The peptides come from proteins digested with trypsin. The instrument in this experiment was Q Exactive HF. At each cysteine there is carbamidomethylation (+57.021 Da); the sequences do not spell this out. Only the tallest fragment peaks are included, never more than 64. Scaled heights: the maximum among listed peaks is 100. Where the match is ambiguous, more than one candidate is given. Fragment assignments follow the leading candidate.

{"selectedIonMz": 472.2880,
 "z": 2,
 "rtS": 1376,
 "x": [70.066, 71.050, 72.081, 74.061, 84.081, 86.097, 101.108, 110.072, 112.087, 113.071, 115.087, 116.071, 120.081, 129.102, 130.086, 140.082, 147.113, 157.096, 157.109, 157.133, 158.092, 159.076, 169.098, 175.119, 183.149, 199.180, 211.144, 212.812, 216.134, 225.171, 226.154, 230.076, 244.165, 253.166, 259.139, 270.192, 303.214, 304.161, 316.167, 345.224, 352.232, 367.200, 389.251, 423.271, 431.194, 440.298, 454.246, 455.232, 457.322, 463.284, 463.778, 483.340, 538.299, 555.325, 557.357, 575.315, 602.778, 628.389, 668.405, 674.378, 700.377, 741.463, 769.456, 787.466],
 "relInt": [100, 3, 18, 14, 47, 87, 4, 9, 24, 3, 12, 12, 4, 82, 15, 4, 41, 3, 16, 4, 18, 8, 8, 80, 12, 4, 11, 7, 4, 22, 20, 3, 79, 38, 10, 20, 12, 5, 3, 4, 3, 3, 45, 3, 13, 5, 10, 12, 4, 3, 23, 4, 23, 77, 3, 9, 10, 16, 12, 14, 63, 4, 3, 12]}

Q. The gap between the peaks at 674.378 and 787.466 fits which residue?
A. Peak-to-peak difference 113.088; matches leucine or isoleucine (L/I), residue mass 113.084.

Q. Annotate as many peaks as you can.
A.
175.119	y1 +R
389.251	y3 +IT
575.315	y5 +AD
674.378	y6 +V
787.466	y7 +L
270.192	b2 +RL
440.298	b4 +VA
555.325	b5 +D
668.405	b6 +I
769.456	b7 +T
157.109	y1-H2O
158.092	y1-NH3
259.139	y2-NH3
253.166	b2-NH3
352.232	b3-NH3
423.271	b4-NH3
538.299	b5-NH3
741.463	a7
463.284	precursor-H2O++
463.778	precursor-NH3++
72.081	V immonium
74.061	T immonium
86.097	L/I immonium
112.087	R-NH3 immonium

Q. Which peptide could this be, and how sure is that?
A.
1. RLVADITR [0.99]

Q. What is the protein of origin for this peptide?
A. Protein-export protein SecB (secB, N0BHI6, Hyphomicrobium denitrificans), residues 131 to 138.